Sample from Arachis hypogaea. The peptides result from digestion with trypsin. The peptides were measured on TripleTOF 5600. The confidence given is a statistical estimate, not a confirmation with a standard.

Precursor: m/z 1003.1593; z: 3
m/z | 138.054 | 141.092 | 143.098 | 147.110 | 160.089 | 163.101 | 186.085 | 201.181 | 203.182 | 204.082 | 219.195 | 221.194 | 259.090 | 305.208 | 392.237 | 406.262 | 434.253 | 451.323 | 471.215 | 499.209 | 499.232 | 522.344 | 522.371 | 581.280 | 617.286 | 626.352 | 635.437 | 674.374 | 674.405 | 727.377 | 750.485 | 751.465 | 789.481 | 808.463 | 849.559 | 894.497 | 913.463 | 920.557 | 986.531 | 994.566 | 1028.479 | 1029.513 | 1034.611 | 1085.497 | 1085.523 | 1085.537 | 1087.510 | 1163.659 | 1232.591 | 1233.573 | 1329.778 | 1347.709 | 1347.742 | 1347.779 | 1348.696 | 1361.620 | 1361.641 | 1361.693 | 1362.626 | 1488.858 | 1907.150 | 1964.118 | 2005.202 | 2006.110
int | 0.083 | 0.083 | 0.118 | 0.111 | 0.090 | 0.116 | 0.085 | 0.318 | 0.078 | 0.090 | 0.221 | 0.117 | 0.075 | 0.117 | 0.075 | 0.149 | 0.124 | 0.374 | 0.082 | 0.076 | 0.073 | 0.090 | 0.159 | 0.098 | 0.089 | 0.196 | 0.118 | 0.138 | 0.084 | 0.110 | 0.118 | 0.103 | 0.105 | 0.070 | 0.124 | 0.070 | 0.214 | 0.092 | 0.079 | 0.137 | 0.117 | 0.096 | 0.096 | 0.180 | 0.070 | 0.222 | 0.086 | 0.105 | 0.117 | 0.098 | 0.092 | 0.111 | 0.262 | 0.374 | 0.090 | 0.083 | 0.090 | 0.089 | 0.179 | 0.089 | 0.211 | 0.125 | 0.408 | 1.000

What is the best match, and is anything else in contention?
(itraq8)-TGYTGEDGFEISVPSENAVDLAK(itraq8), probability 99%

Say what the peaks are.
451.323 is y1+, 635.437 is y3+, 920.557 is y6+, 1034.611 is y7+, 1163.659 is y8+, 1347.742 is y10+, 674.374 is y10++, 406.262 is b1+, 626.352 is b3+, 913.463 is b6+, 1028.479 is b7+, 1085.497 is b8+, 1232.591 is b9+, 1361.620 is b10+

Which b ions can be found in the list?
b1, b3, b6, b7, b8, b9 and b10.

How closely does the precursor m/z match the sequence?
Theoretical m/z = 1003.1834, thus error = -24.0 ppm.

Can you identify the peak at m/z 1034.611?
m/z 1034.611 is due to y7+, that is, the last 7 residues (NAVDLAK), charge 1+.